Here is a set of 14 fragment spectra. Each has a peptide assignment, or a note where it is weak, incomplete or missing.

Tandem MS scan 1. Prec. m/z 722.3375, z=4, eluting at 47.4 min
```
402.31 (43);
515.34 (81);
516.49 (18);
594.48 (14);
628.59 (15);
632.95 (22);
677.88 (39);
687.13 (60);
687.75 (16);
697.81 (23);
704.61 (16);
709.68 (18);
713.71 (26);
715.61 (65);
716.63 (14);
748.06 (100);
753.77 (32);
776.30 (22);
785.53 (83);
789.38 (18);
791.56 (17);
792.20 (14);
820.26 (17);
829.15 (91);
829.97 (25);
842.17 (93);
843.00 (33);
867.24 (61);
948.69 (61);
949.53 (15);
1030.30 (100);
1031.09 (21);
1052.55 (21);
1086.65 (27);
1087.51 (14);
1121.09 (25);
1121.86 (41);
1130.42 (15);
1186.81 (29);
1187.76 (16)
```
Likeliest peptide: C(+57.02)C(+57.02)TKPESE(+14.02)RMPC(+57.02)TEDYLSLILNR
Confidence: outside chance, 10%
Runners-up: C(+57.02)C(+57.02)TKPESERMPC(+57.02)TE(+14.02)DYLSLILNR (outside chance, 10%); C(+57.02)C(+57.02)TKPESERMPC(+57.02)TED(+14.02)YLSLILNR (outside chance, 10%); C(+57.02)C(+57.02)TKPESER(+14.02)MPC(+57.02)TEDYLSLILNR (outside chance, 5%)
Fragment matches under the best match: 402.31 [y(3)], 515.34 [y(4)], 516.49 [y(4) 13C], 594.48 [b(14)^3], 628.59 [y(5)], 632.95 [b(15)^3], 687.13 [b(16)^3 or b(11)-H2O^2], 704.61 [y(17)^3], 715.61 [y(6)], 716.63 [y(6) 13C], 753.77 [b(18)^3], 776.30 [b(6)], 791.56 [b(19)^3], 829.15 [b(20)^3], 948.69 [b(15)^2], 1030.30 [b(16)^2], 1086.65 [b(17)^2], 1130.42 [b(18)^2], 1186.81 [b(19)^2]

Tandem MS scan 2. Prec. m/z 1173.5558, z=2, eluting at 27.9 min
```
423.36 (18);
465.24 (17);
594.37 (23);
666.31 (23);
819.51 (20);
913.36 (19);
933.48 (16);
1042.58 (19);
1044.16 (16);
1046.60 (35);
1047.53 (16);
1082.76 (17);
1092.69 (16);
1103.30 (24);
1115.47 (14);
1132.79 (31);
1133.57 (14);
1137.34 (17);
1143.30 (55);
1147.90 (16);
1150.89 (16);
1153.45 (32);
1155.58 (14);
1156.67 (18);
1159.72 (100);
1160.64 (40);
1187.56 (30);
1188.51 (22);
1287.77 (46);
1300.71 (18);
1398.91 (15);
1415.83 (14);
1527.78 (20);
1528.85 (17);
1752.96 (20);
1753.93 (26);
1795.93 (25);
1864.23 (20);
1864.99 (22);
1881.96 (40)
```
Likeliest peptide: HLVDEPQNLIKQNC(+47.98)DQFEK
Confidence: probable, 85%
Mass error: +0.5 ppm
Share of listed intensity explained: 63%
Bonds covered: 11 of 18
Source protein: Albumin (ALB, P02769)
Fragment matches: 423.36 [y(3)], 465.24 [b(4)], 594.37 [b(5)], 666.31 [y(5)], 819.51 [b(7)], 913.36 [y(7)-H2O], 933.48 [b(8)], 1046.60 [b(9)], 1047.53 [b(9) 13C], 1159.72 [b(10)], 1160.64 [b(10) 13C], 1187.56 [y(9)], 1188.51 [y(9) 13C], 1287.77 [b(11)], 1300.71 [y(10)], 1398.91 [b(12)-NH3], 1415.83 [b(12)], 1527.78 [y(12)], 1528.85 [y(12) 13C], 1752.96 [y(14)], 1753.93 [y(14) 13C], 1795.93 [b(15)], 1881.96 [y(15)]

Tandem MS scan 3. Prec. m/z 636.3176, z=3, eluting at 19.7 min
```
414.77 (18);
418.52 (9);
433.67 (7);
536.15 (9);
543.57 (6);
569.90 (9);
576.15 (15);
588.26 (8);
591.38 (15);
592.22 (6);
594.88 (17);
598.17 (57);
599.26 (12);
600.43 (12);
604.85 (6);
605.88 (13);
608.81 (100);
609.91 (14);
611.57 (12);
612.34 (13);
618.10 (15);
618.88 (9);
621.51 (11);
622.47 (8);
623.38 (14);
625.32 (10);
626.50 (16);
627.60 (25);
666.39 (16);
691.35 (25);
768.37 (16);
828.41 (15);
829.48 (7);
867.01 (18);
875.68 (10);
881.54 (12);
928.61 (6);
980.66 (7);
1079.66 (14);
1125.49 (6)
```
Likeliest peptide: N(+0.98)GVGRPEGIVVHDTANDR
Confidence: favoured, 80%
Fragment matches: 414.77 [y(7)^2], 598.17 [y(17)^3], 608.81 [b(12)^2], 666.39 [b(13)^2], 691.35 [y(6)], 768.37 [b(8)], 828.41 [y(7)], 829.48 [y(7) 13C], 867.01 [b(17)^2], 881.54 [b(9)], 980.66 [b(10)], 1079.66 [b(11)]

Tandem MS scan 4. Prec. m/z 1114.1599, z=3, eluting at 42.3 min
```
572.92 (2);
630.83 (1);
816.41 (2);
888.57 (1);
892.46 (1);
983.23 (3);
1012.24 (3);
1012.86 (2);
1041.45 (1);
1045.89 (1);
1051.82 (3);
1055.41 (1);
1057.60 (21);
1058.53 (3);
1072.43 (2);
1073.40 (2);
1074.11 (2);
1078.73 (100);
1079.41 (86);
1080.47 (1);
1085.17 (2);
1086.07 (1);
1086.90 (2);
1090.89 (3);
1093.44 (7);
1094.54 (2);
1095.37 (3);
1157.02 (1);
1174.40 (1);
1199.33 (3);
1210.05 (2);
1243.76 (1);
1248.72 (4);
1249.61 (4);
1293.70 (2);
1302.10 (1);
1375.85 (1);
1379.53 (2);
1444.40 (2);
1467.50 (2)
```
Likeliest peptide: TVM(+15.99)ENFVAFVDKC(+57.02)C(+57.02)AADDKEAC(+57.02)FAVEGP(+15.99)K
Confidence: outside chance, 30%
Fragment matches: no assignments

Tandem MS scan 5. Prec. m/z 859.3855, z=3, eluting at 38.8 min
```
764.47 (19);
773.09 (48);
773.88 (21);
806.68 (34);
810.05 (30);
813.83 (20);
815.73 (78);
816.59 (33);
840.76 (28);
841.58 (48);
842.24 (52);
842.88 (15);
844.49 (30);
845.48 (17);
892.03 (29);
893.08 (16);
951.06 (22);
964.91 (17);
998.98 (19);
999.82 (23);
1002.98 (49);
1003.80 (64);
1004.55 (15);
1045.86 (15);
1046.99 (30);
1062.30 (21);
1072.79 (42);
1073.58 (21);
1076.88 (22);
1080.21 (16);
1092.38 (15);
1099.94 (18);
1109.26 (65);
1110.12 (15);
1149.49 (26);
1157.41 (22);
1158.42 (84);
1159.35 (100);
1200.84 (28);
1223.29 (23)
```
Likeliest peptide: TC(+57.02)VADESHAGC(+57.02)EKSLHTLFGDEL
Confidence: favoured, 65%
Fragment matches: 815.73 [b(22)^3], 892.03 [b(16)^2], 951.06 [y(17)^2], 998.98 [b(18)^2], 1072.79 [b(19)^2 or y(19)^2], 1158.42 [b(21)^2 or y(21)^2], 1223.29 [b(22)^2]

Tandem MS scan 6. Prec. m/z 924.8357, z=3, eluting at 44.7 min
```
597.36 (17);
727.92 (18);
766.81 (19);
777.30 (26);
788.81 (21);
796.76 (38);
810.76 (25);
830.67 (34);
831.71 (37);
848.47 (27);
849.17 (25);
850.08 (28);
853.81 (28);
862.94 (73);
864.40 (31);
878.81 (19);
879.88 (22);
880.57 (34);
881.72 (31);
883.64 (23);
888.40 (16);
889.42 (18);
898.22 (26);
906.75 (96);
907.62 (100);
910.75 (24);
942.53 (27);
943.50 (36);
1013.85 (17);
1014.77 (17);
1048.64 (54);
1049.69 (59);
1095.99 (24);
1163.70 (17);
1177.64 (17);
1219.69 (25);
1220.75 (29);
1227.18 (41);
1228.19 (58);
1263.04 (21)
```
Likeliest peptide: QRSGAIINLSSVVGAVGNPGQANYVATK isolated at M+1
Confidence: favoured, 70%
Fragment matches: 777.30 [b(16)^2], 796.76 [b(17)-H2O^2], 862.94 [b(18)^2], 1014.77 [y(21)-H2O^2], 1048.64 [y(10)], 1095.99 [b(23)^2], 1177.64 [b(24)^2], 1219.69 [y(12)], 1227.18 [b(25)^2], 1263.04 [b(26)^2]

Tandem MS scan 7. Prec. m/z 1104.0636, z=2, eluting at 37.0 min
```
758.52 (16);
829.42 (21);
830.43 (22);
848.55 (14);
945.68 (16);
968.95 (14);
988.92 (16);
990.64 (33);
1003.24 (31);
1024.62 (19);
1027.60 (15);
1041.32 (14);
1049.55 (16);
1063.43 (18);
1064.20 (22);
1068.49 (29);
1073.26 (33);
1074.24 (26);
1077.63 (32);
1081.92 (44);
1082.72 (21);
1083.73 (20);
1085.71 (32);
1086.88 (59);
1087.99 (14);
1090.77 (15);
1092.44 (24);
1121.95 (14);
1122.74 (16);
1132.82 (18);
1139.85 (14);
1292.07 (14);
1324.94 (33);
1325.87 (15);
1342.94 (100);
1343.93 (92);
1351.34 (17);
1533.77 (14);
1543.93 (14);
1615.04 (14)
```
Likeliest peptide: YGNTSAASIPLSIDQELKN(+0.98)GK
Confidence: outside chance, 25%
Fragment matches: 848.55 [b(9)-NH3], 1027.60 [y(9)-H2O], 1132.82 [y(10)], 1342.94 [y(12)], 1343.93 [y(12) 13C]

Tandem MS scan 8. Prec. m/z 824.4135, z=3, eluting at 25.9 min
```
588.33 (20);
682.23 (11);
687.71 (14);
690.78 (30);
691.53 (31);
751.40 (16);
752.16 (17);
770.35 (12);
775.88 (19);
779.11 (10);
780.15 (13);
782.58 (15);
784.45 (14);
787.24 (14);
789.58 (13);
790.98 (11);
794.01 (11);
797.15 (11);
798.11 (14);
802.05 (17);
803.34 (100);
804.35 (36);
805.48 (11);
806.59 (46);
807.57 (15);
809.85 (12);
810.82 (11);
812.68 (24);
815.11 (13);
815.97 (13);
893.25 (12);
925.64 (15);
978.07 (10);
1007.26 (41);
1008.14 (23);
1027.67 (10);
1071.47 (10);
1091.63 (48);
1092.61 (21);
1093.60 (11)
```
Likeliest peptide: TTQKYTVNKSNN(+0.98)GLSM(+15.99)VPWGTK
Confidence: favoured, 70%
Runners-up: TTQKYTVN(+0.98)KSNNGLSM(+15.99)VPWGTK (outside chance, 5%); TTQKYTVNKSN(+0.98)NGLSM(+15.99)VPWGTK (outside chance, 5%)
Fragment matches under the best match: 588.33 [y(5)], 690.78 [b(12)^2], 775.88 [b(14)^2 or b(21)^3], 893.25 [b(16)^2], 925.64 [y(17)^2], 1007.26 [y(18)^2], 1071.47 [y(19)^2], 1091.63 [y(10)], 1092.61 [y(10) 13C]

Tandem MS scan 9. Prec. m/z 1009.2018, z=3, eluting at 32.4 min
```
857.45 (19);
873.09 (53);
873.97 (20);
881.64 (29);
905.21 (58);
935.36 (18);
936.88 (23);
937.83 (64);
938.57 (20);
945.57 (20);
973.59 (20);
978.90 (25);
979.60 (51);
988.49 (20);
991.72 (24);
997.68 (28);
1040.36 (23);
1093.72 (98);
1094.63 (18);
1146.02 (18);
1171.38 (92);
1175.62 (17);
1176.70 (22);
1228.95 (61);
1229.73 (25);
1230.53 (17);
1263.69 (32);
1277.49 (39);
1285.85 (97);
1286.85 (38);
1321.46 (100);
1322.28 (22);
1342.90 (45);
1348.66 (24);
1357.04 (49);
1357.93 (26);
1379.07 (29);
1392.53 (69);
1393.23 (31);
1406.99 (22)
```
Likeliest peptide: LTVAANN(+0.98)GVAQIKPTNSGLYTTVYDKTGK
Confidence: uncertain, 40%
Runners-up: LTVAANNGVAQ(+0.98)IKPTNSGLYTTVYDKTGK (outside chance, 35%); LTVAANNGVAQIKPTN(+0.98)SGLYTTVYDKTGK (outside chance, 5%)
Fragment matches under the best match: 873.09 [y(16)^2], 936.88 [y(17)^2], 937.83 [y(27)^3], 1040.36 [b(11)], 1171.38 [y(22)^2], 1175.62 [y(10)], 1228.95 [y(23)^2], 1263.69 [b(13)-H2O], 1285.85 [y(24)^2], 1321.46 [y(25)^2], 1357.04 [y(26)^2]

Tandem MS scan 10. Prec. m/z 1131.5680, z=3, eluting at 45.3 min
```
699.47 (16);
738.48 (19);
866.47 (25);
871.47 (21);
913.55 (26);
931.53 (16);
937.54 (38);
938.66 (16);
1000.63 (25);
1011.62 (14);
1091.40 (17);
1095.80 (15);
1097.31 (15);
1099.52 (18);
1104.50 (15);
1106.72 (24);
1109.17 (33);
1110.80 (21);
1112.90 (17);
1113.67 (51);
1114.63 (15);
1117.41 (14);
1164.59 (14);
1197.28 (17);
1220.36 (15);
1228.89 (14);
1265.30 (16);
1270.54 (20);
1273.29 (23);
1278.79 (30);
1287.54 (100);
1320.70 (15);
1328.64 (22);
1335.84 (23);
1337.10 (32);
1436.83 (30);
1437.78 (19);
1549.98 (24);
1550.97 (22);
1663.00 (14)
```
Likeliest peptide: SNNGLSM(+15.99)VPWGTKN(+0.98)QVILTGNNIAQGTFNATK
Confidence: outside chance, 30%
Runners-up: SNN(+0.98)GLSM(+15.99)VPWGTKNQVILTGNNIAQGTFNATK (outside chance, 25%); SNNGLSM(+15.99)VPWGTKNQ(+0.98)VILTGNNIAQGTFNATK (outside chance, 20%); SN(+0.98)NGLSM(+15.99)VPWGTKNQVILTGNNIAQGTFNATK (outside chance, 5%)
Fragment matches under the best match: 738.48 [y(7)], 913.55 [b(17)-H2O^2], 937.54 [y(9)], 938.66 [y(9) 13C], 1164.59 [y(11)], 1228.89 [b(23)^2], 1278.79 [y(12)], 1287.54 [y(24)^2], 1335.84 [y(13)], 1337.10 [y(25)^2], 1436.83 [y(14)], 1437.78 [y(14) 13C], 1549.98 [y(15)], 1550.97 [y(15) 13C], 1663.00 [y(16)]

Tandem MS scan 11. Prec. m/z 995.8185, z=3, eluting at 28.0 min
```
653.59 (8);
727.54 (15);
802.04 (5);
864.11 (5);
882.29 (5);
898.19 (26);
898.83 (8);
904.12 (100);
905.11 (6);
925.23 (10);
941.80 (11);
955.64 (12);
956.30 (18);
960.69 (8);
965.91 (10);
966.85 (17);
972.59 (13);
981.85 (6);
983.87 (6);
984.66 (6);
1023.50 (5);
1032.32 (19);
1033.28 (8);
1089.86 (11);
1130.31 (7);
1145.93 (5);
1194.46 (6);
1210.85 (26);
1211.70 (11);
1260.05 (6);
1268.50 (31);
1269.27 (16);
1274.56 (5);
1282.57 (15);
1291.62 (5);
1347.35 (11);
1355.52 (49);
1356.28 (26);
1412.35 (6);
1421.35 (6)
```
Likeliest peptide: unknown

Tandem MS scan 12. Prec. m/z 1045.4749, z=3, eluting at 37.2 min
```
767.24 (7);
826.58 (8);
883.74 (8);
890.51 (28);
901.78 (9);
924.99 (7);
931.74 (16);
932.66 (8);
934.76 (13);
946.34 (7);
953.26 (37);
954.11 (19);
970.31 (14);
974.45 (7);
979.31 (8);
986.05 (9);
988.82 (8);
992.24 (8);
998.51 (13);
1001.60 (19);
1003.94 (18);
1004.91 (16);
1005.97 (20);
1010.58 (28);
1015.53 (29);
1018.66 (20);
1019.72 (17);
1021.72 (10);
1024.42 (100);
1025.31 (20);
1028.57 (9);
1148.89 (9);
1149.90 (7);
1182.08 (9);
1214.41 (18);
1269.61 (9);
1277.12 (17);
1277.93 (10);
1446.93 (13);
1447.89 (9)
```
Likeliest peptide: no peptide assigned

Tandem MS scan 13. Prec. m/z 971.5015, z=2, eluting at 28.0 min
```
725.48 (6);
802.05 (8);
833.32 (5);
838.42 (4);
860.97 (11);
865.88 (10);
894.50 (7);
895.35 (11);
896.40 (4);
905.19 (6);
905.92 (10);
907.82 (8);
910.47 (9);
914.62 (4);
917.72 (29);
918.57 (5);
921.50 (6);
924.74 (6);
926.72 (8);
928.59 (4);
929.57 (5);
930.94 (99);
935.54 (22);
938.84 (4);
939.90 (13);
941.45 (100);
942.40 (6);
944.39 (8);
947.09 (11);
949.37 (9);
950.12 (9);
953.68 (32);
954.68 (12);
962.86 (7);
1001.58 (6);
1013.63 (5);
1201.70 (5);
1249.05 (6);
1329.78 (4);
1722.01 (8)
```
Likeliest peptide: QQQIDKSIYLYGSVN(+0.98)GK
Confidence: favoured, 70%
Fragment matches: 725.48 [y(7)], 838.42 [y(8)], 860.97 [b(15)-H2O^2], 907.82 [y(16)^2], 941.45 [b(8)], 942.40 [b(8) 13C], 1001.58 [y(9)], 1201.70 [y(11)], 1329.78 [y(12)], 1722.01 [b(15)-NH3]

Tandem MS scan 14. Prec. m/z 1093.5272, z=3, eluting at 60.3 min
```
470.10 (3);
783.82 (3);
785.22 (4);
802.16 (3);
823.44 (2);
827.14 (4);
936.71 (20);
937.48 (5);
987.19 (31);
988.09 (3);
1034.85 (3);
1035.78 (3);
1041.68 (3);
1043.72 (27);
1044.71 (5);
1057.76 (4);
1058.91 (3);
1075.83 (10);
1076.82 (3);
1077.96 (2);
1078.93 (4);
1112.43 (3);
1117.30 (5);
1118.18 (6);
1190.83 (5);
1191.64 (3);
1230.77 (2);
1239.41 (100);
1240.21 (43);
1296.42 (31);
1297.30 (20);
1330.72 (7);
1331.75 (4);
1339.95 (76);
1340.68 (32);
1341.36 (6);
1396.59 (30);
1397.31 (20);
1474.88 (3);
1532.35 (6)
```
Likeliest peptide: SENGVISN(+0.98)PFFLTPEESVYEAEALMGKYR
Confidence: uncertain, 45%
Runners-up: SEN(+0.98)GVISNPFFLTPEESVYEAEALMGKYR (outside chance, 25%)
Fragment matches under the best match: 470.10 [b(5)-NH3], 802.16 [b(8)], 823.44 [y(14)^2], 936.71 [y(16)^2], 987.19 [y(17)^2], 1043.72 [y(18)^2], 1117.30 [y(19)^2], 1190.83 [y(20)^2], 1239.41 [y(21)^2], 1296.42 [y(22)^2], 1330.72 [y(11)], 1331.75 [y(11) 13C], 1339.95 [y(23)^2], 1396.59 [y(24)^2], 1474.88 [y(26)^2]

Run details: The origin of the sample is Staphylococcus aureus. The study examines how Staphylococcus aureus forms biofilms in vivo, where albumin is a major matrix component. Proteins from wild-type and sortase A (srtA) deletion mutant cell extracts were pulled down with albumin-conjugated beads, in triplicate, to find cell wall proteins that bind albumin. Conditions of this sample: genotype: wild type; treatment: albumin bait; extract: albumin pull-down. Digestion protease: trypsin. The measurements used LTQ Orbitrap Elite as the mass spectrometer and CID for fragmentation. Expect fragment mass errors of up to 0.5 m/z.